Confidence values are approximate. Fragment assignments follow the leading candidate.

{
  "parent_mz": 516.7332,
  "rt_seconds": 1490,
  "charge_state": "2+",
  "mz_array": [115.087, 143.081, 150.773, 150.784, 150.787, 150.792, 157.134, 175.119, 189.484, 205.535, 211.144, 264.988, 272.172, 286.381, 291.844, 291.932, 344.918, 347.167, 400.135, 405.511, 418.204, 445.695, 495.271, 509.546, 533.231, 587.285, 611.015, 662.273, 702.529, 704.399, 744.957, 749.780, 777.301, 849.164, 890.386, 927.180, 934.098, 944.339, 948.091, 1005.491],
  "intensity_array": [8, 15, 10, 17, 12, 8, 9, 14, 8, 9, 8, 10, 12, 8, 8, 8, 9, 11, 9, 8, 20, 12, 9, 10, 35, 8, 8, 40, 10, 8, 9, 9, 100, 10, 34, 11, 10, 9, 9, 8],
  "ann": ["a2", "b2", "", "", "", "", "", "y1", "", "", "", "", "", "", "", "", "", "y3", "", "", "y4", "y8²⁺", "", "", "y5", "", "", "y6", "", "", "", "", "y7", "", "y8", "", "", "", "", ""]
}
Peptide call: AALDEDAGDR, probability 99%
Mods: none | Calculated mass: 1031.4520 Da | Precursor error: -0.1 ppm | Intensity explained: 51% | Bonds covered: 7 of 9 | From protein: Nicotinate-nucleotide pyrophosphorylase [carboxylating] (CHLRE_02g141200v5, A8J0N3)

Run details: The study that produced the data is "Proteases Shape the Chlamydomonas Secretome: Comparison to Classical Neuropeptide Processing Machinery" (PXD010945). The analysed material came from Chlamydomonas reinhardtii. The protease used was trypsin. MS instrument: Orbitrap Fusion.